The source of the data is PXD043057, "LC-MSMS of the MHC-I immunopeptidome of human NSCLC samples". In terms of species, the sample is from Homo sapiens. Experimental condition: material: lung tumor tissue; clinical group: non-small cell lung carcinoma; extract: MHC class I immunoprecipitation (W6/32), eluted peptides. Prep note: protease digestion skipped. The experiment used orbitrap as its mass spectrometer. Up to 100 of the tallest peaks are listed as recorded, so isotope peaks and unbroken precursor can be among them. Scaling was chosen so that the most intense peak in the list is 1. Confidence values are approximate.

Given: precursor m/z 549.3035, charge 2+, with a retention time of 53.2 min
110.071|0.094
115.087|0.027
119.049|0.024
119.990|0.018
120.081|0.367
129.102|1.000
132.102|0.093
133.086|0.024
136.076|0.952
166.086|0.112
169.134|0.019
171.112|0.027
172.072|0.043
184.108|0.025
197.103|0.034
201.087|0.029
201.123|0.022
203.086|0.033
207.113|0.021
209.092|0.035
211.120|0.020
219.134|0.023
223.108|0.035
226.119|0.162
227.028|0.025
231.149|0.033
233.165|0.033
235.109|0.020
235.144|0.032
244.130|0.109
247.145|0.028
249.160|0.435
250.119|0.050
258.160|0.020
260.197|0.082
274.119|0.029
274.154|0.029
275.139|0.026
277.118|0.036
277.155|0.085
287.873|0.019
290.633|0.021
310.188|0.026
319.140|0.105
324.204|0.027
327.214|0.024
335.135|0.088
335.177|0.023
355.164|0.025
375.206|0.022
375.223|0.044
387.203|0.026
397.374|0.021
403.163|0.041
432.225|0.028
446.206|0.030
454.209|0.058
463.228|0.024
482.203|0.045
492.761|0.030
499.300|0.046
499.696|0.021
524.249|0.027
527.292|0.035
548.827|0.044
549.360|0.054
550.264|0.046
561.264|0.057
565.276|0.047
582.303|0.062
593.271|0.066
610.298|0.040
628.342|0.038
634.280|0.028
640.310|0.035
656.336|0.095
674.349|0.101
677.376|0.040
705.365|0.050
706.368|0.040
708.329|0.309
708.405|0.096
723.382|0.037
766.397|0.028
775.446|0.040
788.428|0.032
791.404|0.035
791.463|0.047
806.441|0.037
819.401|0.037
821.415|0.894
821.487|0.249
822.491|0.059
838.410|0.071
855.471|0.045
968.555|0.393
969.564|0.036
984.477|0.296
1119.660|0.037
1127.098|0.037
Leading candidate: KYGNFIDKL (confidence 0.99)
Molecular formula: C52H80N12O14 | Monoisotopic mass: 1096.5917 Da | Bond coverage: 6 of 8 | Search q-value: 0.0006 | Source protein: GTP-binding protein 10 (GTPBP10, A4D1E9) | Protein positions: 11-19
Ions assigned:
* 120.081 = imm. F
* 132.102 = y1
* 136.076 = imm. Y
* 260.197 = y2
* 274.154 = b2-H2O
* 275.139 = b2-NH3
* 319.140 = internal GNF
* 335.135 = internal YGN
* 375.206 = internal NFI
* 375.223 = y3
* 432.225 = internal GNFI
* 446.206 = b4-NH3
* 463.228 = b4
* 482.203 = internal YGNF
* 582.303 = a5
* 593.271 = b5-NH3
* 610.298 = b5
* 705.365 = b6-H2O
* 706.368 = b6-H2O isotope
* 723.382 = b6
* 788.428 = y7-H2O
* 806.441 = y7
* 838.410 = b7